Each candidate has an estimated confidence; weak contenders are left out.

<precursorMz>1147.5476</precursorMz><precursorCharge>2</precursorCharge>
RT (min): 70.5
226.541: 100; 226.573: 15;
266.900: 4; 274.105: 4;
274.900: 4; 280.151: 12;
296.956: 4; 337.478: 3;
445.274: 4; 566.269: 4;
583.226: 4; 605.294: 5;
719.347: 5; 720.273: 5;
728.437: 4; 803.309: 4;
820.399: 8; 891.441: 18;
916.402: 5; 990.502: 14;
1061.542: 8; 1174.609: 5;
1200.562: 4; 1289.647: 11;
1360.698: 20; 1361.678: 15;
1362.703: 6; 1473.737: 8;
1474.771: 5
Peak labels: 445.274 -> y4 | 719.347 -> y6 +NC[Carbamidomethyl] | 820.399 -> y7 +T | 891.441 -> y8 +A | 990.502 -> y9 +V | 1061.542 -> y10 +A | 1174.609 -> y11 +L | 1289.647 -> y12 +D | 1360.698 -> y13 +A | 274.105 -> b3 +SGE | 720.273 -> b7 | 803.309 -> b8-H2O | 916.402 -> b9-H2O
Peptide call: SGETEDTTIADLAVATNC[Carbamidomethyl]GQIK
Assignment confidence: firm
Modified residues: carbamidomethylation on C18
Calculated monoisotopic mass: 2293.0744 Da
Precursor mass error: +2.7 ppm
Intensity explained: 36%
Bond coverage: 11 of 21
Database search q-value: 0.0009
Neutral mass: 2293.081 Da
Residues whose order the peaks leave open: S1-E3, T4-T7, T8-I9, N17-C18, G19-K22

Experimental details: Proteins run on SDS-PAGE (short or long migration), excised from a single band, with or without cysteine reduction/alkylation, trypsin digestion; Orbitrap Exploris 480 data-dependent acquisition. Recorded for this sample: material: tomb wall material. The protease here was trypsin. Acquisition details: instrument Orbitrap Exploris 480, fragmentation HCD.